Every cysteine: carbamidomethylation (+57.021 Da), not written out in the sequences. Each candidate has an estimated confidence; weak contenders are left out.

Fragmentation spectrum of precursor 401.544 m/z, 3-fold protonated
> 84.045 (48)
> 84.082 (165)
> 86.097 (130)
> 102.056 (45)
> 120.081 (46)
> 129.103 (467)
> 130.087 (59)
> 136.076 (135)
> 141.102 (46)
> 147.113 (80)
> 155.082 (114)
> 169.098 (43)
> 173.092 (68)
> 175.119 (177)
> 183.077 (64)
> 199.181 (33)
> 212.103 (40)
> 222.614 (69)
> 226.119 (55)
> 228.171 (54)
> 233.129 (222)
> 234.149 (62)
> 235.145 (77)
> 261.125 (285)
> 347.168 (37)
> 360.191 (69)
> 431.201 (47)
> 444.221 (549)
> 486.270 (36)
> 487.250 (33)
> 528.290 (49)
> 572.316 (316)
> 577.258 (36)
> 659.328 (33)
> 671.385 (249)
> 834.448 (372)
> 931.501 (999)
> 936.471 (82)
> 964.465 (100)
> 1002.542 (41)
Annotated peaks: 175.119 (y1 +R) | 347.168 (y3 +GD) | 444.221 (y4 +P) | 222.614 (y4++) | 572.316 (y5 +K) | 671.385 (y6 +V) | 834.448 (y7 +Y) | 931.501 (y8 +P) | 1002.542 (y9 +A) | 528.290 (y10-H2O++) | 183.077 (b2-H2O) | 102.056 (a1) | 173.092 (a2) | 141.102 (int AP-CO) | 155.082 (int PG) | 169.098 (int AP) | 228.171 (int VK) | 233.129 (int PY-CO) | 261.125 (int PY) | 360.191 (int PYV) | 84.045 (immonium E-H2O) | 84.082 (immonium K-NH3) | 136.076 (immonium Y)
Assignment: EAAPYVKPGDR 0.99
Bonds covered: 8 of 10; Protein: SGT1 protein (SMACR_03192, A0A8S9A196); Protein positions: 286-296; Organism: Sordaria macrospora; Precursor neutral mass: 1201.610 Da

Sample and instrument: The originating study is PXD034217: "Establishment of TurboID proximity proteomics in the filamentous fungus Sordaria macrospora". The origin of the sample is Sordaria macrospora. Sample details: material: mycelium; medium: Sordaria Westergaard's medium with 50 nM biotin and 40 mg/L arginine; time: 4 days growth; treatment: biotin boost 10 µM, 30 min; extract: biotin affinity purification (Strep-Tactin). The proteins underwent trypsin digestion. Instrument for these spectra: Q Exactive HF. The peak lists were processed by MaxQuant, which moves fragments of known charge to their 1+ m/z.